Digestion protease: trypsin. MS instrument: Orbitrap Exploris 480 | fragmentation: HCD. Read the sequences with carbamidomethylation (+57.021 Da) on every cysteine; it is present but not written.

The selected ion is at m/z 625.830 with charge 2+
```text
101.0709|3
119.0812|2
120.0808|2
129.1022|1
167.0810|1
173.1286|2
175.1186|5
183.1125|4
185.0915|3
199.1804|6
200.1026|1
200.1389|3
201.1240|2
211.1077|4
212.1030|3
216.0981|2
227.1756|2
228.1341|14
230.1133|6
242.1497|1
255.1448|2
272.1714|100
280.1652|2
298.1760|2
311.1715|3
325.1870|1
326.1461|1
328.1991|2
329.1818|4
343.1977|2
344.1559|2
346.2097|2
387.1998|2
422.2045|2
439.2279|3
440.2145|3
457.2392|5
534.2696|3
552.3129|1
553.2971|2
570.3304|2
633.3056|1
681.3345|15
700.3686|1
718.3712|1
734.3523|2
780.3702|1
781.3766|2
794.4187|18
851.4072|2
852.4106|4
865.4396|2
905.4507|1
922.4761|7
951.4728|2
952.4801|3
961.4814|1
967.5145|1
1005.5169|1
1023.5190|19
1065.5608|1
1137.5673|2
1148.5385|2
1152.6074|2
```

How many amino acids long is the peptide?
10 residues long.

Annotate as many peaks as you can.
[(175.12, "y1"), (272.17, "y2"), (387.20, "y3"), (534.27, "y4"), (681.33, "y5"), (794.42, "y6"), (922.48, "y7"), (1023.52, "y8"), (1137.57, "y9"), (228.13, "b2"), (329.18, "b3"), (457.24, "b4"), (255.14, "y2-NH3"), (905.45, "y7-NH3"), (1005.52, "y8-H2O"), (211.11, "b2-NH3"), (311.17, "b3-H2O"), (439.23, "b4-H2O"), (440.21, "b4-NH3"), (552.31, "b5-H2O"), (553.30, "b5-NH3"), (700.37, "b6-NH3"), (961.48, "b8-H2O"), (200.14, "a2"), (212.10, "internal-TQ-H2O"), (216.10, "internal-NT"), (230.11, "internal-TQ"), (242.15, "internal-QL"), (325.19, "internal-TQL-H2O"), (326.15, "internal-NTQ-H2O"), (343.20, "internal-TQL"), (344.16, "internal-NTQ"), (101.07, "immonium Q"), (120.08, "immonium F")]

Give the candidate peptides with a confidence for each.
LNTQLFFDPR 0.90; else LNTQIFFDPR 0.10
The sequence fits with Ile and with Leu.

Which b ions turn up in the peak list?
b2, b3 and b4.

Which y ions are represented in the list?
y1, y2, y3, y4, y5, y6, y7, y8 and y9.

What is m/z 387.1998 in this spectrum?
m/z 387.1998 is y3: the last 3 residues (DPR), charge 1+.